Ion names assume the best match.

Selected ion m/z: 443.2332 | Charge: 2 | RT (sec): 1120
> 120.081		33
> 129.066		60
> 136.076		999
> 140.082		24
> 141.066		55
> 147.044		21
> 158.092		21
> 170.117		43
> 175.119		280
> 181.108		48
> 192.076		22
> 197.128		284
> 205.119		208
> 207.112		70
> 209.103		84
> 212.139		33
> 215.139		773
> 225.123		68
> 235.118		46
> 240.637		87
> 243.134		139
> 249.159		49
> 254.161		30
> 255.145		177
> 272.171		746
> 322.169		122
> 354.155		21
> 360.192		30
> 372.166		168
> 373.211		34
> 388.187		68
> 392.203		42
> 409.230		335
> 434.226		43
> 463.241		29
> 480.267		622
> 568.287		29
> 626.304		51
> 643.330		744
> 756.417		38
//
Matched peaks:
y1+ +R: 175.119
y2+ +P: 272.171
y3+ +H: 409.230
y4+ +A: 480.267
y4++: 240.637
y5+ +Y: 643.330
y5++: 322.169
y6+ +L: 756.417
b2+ +EL: 243.134
y1-NH3+: 158.092
y2-H2O+: 254.161
y2-NH3+: 255.145
y3-NH3+: 392.203
y4-NH3+: 463.241
y5-NH3+: 626.304
b2-H2O+: 225.123
b3-H2O+: 388.187
a2+: 215.139
precursor-H2O++: 434.226
internal AH-CO: 181.108
internal AH: 209.103
internal HP: 235.118
internal YAH: 372.166
Y immonium: 136.076
Assignment: ELYAHPR
Estimated confidence: 99%
Competing matches: none found
Theoretical neutral mass: 884.4505 Da
Error: +1.6 ppm
Explained intensity: 85%
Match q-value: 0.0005
From protein: Propionyl-CoA carboxylase alpha chain, mitochondrial (PTSG_01139, F2U0X4)
Organism: Salpingoeca rosetta

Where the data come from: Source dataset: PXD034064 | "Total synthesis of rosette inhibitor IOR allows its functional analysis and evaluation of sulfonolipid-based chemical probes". Digested with trypsin.